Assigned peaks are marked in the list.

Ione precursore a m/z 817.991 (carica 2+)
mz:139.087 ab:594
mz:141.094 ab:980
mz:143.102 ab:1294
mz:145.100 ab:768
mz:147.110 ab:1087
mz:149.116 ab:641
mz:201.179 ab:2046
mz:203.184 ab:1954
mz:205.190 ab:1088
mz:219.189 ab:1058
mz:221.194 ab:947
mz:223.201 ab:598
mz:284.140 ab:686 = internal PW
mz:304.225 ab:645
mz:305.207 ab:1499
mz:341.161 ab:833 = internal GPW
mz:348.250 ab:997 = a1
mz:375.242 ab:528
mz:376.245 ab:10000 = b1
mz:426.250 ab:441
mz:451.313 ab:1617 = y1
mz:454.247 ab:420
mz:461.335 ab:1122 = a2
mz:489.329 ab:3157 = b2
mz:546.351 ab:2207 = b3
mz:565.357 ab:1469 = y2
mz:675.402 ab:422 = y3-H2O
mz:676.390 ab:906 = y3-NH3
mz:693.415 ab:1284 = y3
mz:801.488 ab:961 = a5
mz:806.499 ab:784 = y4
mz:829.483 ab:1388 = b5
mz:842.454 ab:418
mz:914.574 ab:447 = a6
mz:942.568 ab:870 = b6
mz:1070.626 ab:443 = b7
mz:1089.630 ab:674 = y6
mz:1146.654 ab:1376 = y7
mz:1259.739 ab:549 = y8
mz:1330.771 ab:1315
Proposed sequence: [iTRAQ8plex]-AIGPWIQNK[iTRAQ8plex], probability 0.99
PTMs: an iTRAQ 8-plex tag on the N-terminus and an iTRAQ 8-plex tag on K9 | Cleavages seen: 7 of 8

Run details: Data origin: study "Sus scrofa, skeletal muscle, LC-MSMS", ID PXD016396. The sample under study is from Sus scrofa domesticus. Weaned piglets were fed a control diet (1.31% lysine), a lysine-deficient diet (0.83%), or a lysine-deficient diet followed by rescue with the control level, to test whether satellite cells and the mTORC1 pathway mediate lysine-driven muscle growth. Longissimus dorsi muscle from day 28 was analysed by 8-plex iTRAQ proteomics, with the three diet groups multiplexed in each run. Proteolysis was carried out with trypsin. Fragmentation by HCD; spectra measured on Orbitrap Fusion.